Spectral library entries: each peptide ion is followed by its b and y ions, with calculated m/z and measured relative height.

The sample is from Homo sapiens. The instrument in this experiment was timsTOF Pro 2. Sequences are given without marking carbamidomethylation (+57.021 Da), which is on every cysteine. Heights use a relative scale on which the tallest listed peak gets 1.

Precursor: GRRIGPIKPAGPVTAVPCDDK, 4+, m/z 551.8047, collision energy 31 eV
<peaks>
262.140,0.215 (y2)
317.629,0.600 (y5²⁺)
377.167,0.261 (y3)
439.788,0.336 (b8²⁺)
523.833,0.325 (b10²⁺)
537.197,0.231 (y4)
552.343,0.432 (b11²⁺)
634.250,1.000 (y5)
637.389,0.275 (b6)
650.404,0.277 (b13²⁺)
700.928,0.078 (b14²⁺)
733.319,0.206 (y6)
736.446,0.330 (b15²⁺)
785.981,0.206 (b16²⁺)
804.356,0.117 (y7)
861.448,0.261 (y17²⁺)
878.568,0.297 (b8)
905.403,0.362 (y8)
914.522,0.197 (b18²⁺)
1004.472,0.215 (y9)
1103.680,0.254 (b11)
</peaks>

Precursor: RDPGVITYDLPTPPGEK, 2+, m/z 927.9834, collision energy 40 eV
<peaks>
272.135,0.829 (b2)
430.230,0.878 (y4)
527.282,1.000 (y5)
725.383,0.935 (y7)
838.467,0.772 (y8)
953.494,0.667 (y9)
1017.500,0.114 (b9)
1130.584,0.374 (b10)
1328.684,0.374 (b12)
</peaks>

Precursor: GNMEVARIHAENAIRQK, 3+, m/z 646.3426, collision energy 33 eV
<peaks>
303.112,0.259 (b3)
431.272,0.082 (y3)
432.155,0.377 (b4)
504.756,0.276 (b9²⁺)
533.791,0.245 (y9²⁺)
540.274,0.411 (b10²⁺)
544.357,0.172 (y4)
590.333,0.028 (y10²⁺)
604.796,0.363 (b11²⁺)
615.394,0.155 (y5)
661.817,0.234 (b12²⁺)
668.384,0.262 (y11²⁺)
697.336,0.330 (b13²⁺)
703.902,0.369 (y12²⁺)
729.437,0.566 (y6)
753.437,0.637 (y13²⁺)
817.958,1.000 (y14²⁺)
858.479,0.290 (y7)
871.445,0.127 (b8)
883.478,0.468 (y15²⁺)
929.516,0.296 (y8)
1008.504,0.223 (b9)
</peaks>

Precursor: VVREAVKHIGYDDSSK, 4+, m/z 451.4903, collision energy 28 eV
<peaks>
234.145,0.954 (y2)
321.177,0.444 (y3)
436.204,0.521 (y4)
460.277,0.521 (b8²⁺)
484.288,0.449 (b4)
511.233,0.521 (y9²⁺)
545.330,0.566 (b10²⁺)
551.231,0.475 (y5)
555.325,0.347 (b5)
575.280,0.837 (y10²⁺)
624.815,0.311 (y11²⁺)
626.862,0.322 (b11²⁺)
654.393,0.485 (b6)
684.375,0.566 (b12²⁺)
714.294,0.495 (y6)
741.889,0.377 (b13²⁺)
771.316,1.000 (y7)
782.488,0.821 (b7)
884.400,0.490 (y8)
1021.458,0.296 (y9)
</peaks>

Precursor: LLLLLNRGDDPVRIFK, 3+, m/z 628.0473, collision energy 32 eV
<peaks>
294.181,0.629 (y2)
340.259,0.473 (b3)
380.247,0.569 (y6²⁺)
566.428,0.156 (b5)
658.857,0.605 (y11²⁺)
715.399,0.467 (y12²⁺)
759.488,0.539 (y6)
771.941,0.904 (y13²⁺)
828.483,0.850 (y14²⁺)
874.515,0.383 (y7)
885.025,1.000 (y15²⁺)
1008.620,0.509 (b9)
1046.563,0.545 (y9)
</peaks>

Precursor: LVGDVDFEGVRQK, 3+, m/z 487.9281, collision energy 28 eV
<peaks>
294.185,0.818 (y5²⁺)
431.272,0.455 (y3)
432.240,0.687 (y7²⁺)
489.754,0.778 (y8²⁺)
539.288,0.909 (y9²⁺)
587.362,0.965 (y5)
596.801,0.621 (y10²⁺)
625.312,1.000 (y11²⁺)
674.846,0.485 (y12²⁺)
716.405,0.495 (y6)
863.473,0.470 (y7)
978.500,0.490 (y8)
1077.569,0.369 (y9)
1192.596,0.384 (y10)
1249.617,0.616 (y11)
</peaks>

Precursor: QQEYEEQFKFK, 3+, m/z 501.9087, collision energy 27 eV
<peaks>
294.181,0.500 (y2)
413.727,0.485 (y6²⁺)
422.276,0.733 (y3)
478.248,0.352 (y7²⁺)
549.230,0.346 (b4)
559.779,0.886 (y8²⁺)
569.345,0.658 (y4)
624.301,1.000 (y9²⁺)
678.273,0.648 (b5)
679.307,0.653 (b10²⁺)
697.403,0.817 (y5)
826.446,0.510 (y6)
955.488,0.416 (y7)
1118.552,0.327 (y8)
</peaks>

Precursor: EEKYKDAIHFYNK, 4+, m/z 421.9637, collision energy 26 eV
<peaks>
261.156,0.628 (y2)
354.677,0.623 (y5²⁺)
387.187,0.597 (b3)
424.219,0.544 (y3)
446.737,1.000 (y7²⁺)
504.251,0.628 (y8²⁺)
550.251,0.440 (b4)
571.287,0.393 (y4)
649.830,0.879 (y10²⁺)
708.346,0.246 (y5)
821.430,0.414 (y6)
</peaks>

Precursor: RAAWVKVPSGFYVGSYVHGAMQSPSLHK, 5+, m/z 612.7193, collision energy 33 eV
<peaks>
243.135,0.508 (b4²⁺)
284.172,0.776 (y2)
299.183,0.559 (b3)
397.256,0.268 (y3)
406.250,0.492 (b7²⁺)
484.288,0.559 (y4)
485.262,0.397 (b4)
498.293,0.754 (b9²⁺)
526.804,0.721 (b10²⁺)
581.341,1.000 (y5)
584.330,0.536 (b5)
596.798,0.860 (y11²⁺)
600.338,0.480 (b11²⁺)
646.332,0.581 (y12²⁺)
668.373,0.855 (y6)
681.870,0.749 (b12²⁺)
712.425,0.754 (b6)
727.864,0.916 (y13²⁺)
731.404,0.324 (b13²⁺)
771.380,0.670 (y14²⁺)
799.891,0.637 (y15²⁺)
803.430,0.514 (b15²⁺)
811.494,0.374 (b7)
849.425,0.833 (y16²⁺)
927.472,0.251 (y8)
934.496,0.659 (b17²⁺)
998.509,0.391 (y9)
1004.491,0.302 (y18²⁺)
1055.530,0.397 (y10)
1192.589,0.419 (y11)
1288.647,0.302 (b24²⁺)
1388.705,0.464 (b26²⁺)
</peaks>

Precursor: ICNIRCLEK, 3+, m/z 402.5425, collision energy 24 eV
<peaks>
388.165,0.267 (b3)
409.731,0.386 (y6²⁺)
466.753,0.401 (y7²⁺)
501.249,0.156 (b4)
530.257,0.358 (b8²⁺)
546.768,1.000 (y8²⁺)
549.270,0.256 (y4)
657.350,0.139 (b5)
705.371,0.202 (y5)
817.381,0.236 (b6)
932.498,0.273 (y7)
</peaks>

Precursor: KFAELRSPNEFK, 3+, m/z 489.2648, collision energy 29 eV
<peaks>
276.171,0.151 (b2)
294.181,0.280 (y2)
317.663,0.262 (y5²⁺)
347.208,0.189 (b3)
416.737,0.316 (b7²⁺)
423.224,0.095 (y3)
439.230,0.276 (y7²⁺)
476.250,0.159 (b4)
495.772,0.473 (y8²⁺)
522.285,0.300 (b9²⁺)
560.293,0.350 (y9²⁺)
586.807,0.294 (b10²⁺)
589.334,0.068 (b5)
595.812,0.821 (y10²⁺)
634.320,0.139 (y5)
660.341,0.105 (b11²⁺)
669.346,1.000 (y11²⁺)
721.352,0.217 (y6)
745.436,0.153 (b6)
877.453,0.131 (y7)
990.537,0.087 (y8)
1043.563,0.060 (b9)
1119.579,0.219 (y9)
1172.606,0.193 (b10)
1190.616,0.191 (y10)
</peaks>

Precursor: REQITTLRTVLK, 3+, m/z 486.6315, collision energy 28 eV
<peaks>
260.197,0.318 (y2)
264.150,0.653 (b4²⁺)
286.151,0.354 (b2)
314.674,0.318 (b5²⁺)
359.265,0.305 (y3)
414.210,0.778 (b3)
415.777,0.421 (y7²⁺)
421.740,0.543 (b7²⁺)
466.300,0.399 (y8²⁺)
499.791,0.527 (b8²⁺)
527.294,0.604 (b4)
550.315,1.000 (b9²⁺)
586.872,0.312 (y10²⁺)
599.849,0.958 (b10²⁺)
616.414,0.322 (y5)
628.341,0.328 (b5)
651.393,0.254 (y11²⁺)
656.391,0.710 (b11²⁺)
729.389,0.479 (b6)
729.498,0.164 (y6)
830.546,0.206 (y7)
842.473,0.077 (b7)
931.594,0.254 (y8)
1044.678,0.244 (y9)
1198.690,0.100 (b10)
</peaks>

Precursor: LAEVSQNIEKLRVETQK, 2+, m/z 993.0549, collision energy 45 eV
<peaks>
760.431,0.419 (y6)
984.500,1.000 (b9)
1112.595,0.108 (b10)
1357.780,0.269 (y11)
1572.870,0.484 (y13)
</peaks>

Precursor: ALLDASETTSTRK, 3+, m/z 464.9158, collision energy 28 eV
<peaks>
347.198,0.438 (y6²⁺)
404.262,0.408 (y3)
411.719,0.408 (y7²⁺)
455.235,0.519 (y8²⁺)
490.754,1.000 (y9²⁺)
491.294,0.477 (y4)
548.267,0.809 (y10²⁺)
592.341,0.532 (y5)
604.810,0.336 (y11²⁺)
693.389,0.383 (y6)
822.432,0.340 (y7)
909.464,0.451 (y8)
980.501,0.323 (y9)
1090.526,0.353 (b11)
1095.528,0.438 (y10)
</peaks>